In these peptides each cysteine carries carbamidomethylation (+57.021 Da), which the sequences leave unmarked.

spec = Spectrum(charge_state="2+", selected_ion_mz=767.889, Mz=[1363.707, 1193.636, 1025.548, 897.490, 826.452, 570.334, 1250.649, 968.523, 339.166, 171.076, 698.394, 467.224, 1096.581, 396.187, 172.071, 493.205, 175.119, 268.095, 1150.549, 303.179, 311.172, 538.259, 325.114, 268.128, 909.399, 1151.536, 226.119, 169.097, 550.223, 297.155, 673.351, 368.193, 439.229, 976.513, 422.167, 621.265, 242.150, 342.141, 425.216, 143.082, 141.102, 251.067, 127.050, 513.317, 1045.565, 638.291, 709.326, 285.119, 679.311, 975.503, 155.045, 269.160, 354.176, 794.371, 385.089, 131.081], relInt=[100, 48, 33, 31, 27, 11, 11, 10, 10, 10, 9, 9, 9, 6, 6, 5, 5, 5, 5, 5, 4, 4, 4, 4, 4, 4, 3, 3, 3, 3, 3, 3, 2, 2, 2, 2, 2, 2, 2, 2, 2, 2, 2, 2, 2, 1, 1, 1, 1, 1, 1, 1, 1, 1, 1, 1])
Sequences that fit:
1. GNP(ox)GPAGAAGAQGPIGAR (confidence 90%)
Calculated monoisotopic mass: 1533.7648 Da
Share of listed intensity explained: 91%
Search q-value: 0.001
Source protein: Collagen alpha-2(I) chain isoform X1 (col1a2, Q6IQX2)
Species: Danio rerio
Order not fixed by the main ion series: G1-N2, G10-A11, P14-I15, G16-A17
Fragment assignments: int(PA-CO) (141.102); int(AA) (143.082); b2-NH3+ (155.045); int(PA) (169.097); int(P(ox)G) (171.076); b2+ (172.071); y1+ (175.119); int(GPA) (226.119); int(IGA) (242.150); b3-NH3+ (268.095); int(P(ox)GP) (268.128); b3+ (285.119); int(PAGA) (297.155); y3+ (303.179); b4-NH3+ (325.114); int(P(ox)GPA) (339.166); b4+ (342.141); int(AQGP) (354.176); int(PAGAA) (368.193); int(P(ox)GPAG) (396.187); b5-NH3+ (422.167); int(PAGAAG) (425.216); int(P(ox)GPAGA) (467.224); b6-NH3+ (493.205); y5+ (513.317); b7-NH3+ (550.223); y6+ (570.334); b8-NH3+ (621.265); b8+ (638.291); y7+ (698.394); b9+ (709.326); y9+ (826.452); y10+ (897.490); y11+ (968.523); y12+ (1025.548); y13+ (1096.581); y14+ (1193.636); y15+ (1250.649); y16+ (1363.707)

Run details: Sample from Danio rerio. The sample: material: larval heads. The digestion used trypsin. Measured on Q Exactive. Note that fragments of known charge are reported as if singly charged.